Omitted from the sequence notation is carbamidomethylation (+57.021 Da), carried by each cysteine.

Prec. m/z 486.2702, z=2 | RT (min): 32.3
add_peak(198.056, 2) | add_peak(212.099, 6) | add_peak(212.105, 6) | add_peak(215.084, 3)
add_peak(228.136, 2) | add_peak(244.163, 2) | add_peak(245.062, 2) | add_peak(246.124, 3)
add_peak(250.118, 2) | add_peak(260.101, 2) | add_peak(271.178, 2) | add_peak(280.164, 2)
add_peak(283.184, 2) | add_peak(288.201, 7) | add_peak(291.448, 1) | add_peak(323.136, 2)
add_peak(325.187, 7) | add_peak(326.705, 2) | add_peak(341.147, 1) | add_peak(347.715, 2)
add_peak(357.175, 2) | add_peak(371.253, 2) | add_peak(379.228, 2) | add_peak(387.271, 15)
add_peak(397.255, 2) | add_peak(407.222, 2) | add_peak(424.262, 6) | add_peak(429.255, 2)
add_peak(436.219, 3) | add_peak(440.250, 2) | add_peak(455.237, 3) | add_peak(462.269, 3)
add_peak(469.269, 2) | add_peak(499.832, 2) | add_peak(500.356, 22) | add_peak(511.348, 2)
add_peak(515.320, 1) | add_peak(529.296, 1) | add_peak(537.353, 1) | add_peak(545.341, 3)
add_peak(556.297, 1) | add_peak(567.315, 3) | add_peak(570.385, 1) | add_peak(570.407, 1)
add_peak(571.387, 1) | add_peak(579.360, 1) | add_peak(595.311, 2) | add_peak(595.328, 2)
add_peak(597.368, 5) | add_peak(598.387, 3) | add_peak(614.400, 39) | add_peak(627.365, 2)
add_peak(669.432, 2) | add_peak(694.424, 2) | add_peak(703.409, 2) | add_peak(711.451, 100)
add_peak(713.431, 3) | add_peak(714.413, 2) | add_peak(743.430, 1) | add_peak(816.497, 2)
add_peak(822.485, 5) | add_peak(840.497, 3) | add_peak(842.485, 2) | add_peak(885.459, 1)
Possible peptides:
  MEPNLVIR [99%]
Explained intensity: 68%
Backbone bonds with an ion: 6 of 7
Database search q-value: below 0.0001
Protein: LacI-family transcriptional regulator (CCNA_01556, A0A0H3C7Q7)
Residues: 342-349
Taxon: Caulobacter vibrioides
Precursor neutral mass: 970.526 Da
Peak assignments: 288.201 y2, 387.271 y3, 500.356 y4, 614.400 y5, 711.451 y6, 840.497 y7, 271.178 y2-NH3, 597.368 y5-NH3, 694.424 y6-NH3, 347.715 y6-NH3²⁺, 822.485 y7-H2O, 212.105 internal PN, 228.136 internal NL, 323.136 internal EPN-H2O, 325.187 internal PNL, 341.147 internal EPN

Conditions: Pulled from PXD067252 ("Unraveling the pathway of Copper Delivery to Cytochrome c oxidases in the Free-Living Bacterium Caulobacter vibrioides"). In terms of species, the sample is from Caulobacter vibrioides NA1000. Enzyme: trypsin. The experiment used timsTOF Pro as its mass spectrometer.